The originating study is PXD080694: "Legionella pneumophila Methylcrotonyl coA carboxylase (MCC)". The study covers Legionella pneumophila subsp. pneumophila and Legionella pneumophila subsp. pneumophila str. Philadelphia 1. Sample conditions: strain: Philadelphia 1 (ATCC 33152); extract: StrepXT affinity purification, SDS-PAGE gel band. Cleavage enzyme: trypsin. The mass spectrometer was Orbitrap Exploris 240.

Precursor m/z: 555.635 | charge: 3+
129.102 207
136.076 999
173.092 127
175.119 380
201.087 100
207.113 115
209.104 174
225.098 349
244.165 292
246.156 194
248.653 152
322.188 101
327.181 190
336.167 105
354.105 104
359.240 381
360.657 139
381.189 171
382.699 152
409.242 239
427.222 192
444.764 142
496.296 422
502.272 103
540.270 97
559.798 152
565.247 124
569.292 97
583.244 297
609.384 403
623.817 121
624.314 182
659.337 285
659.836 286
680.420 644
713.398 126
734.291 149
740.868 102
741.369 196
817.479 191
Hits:
1. HGAK[Carbamidomethyl]MVTAVANANVPK (20%)
2. H[Carbamidomethyl]GAKMVTAVANANVPK (10%)
3. something unlisted (70%)
The fragments leave the site open.
Peak identities under the best match:
- 129.10: y1-H2O
- 244.17: y2
- 382.70: b7-H2O(2+)
- 427.22: b8(2+)
- 565.25: b5-NH3
- 569.29: b11(2+)
- 713.40: y7